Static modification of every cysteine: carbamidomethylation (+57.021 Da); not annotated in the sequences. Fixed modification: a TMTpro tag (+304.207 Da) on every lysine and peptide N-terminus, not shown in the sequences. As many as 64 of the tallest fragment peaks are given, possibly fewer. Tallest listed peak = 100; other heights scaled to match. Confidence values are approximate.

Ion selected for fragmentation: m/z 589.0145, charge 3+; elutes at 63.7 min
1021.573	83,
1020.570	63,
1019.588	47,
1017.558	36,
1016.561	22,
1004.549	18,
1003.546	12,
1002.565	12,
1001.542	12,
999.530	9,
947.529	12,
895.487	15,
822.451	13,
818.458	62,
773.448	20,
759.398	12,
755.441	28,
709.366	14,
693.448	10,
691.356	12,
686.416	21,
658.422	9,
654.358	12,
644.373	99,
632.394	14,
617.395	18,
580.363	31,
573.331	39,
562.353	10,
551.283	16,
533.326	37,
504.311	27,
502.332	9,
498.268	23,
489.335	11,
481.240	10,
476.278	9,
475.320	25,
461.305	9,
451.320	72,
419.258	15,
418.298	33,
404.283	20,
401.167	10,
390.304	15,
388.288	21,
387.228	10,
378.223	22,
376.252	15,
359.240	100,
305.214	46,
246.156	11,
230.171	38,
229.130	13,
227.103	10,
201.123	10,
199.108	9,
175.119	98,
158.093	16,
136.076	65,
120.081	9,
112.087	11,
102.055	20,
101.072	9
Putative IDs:
  GGPGLSVEALEK	99%
Mods: only the fixed ones; Formula: C66[13C]14H135N15[15N]4O24; Precursor mass error: -3.5 ppm; Bonds covered: 7 of 11; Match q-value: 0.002; Neutral mass: 1764.022 Da
Assigned peaks: 102.055 -> imm E, 305.214 -> tag ion, 419.258 -> b2, 451.320 -> y1, 562.353 -> y2-H2O, 573.331 -> b4, 580.363 -> y2, 658.422 -> a5, 686.416 -> b5, 693.448 -> y3, 755.441 -> b6-H2O, 773.448 -> b6

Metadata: Sample from Arabidopsis thaliana. The sample: material: seedlings; medium: MS solid medium. Digestion protease: trypsin. Instrument: Q Exactive HF (fragmentation by HCD).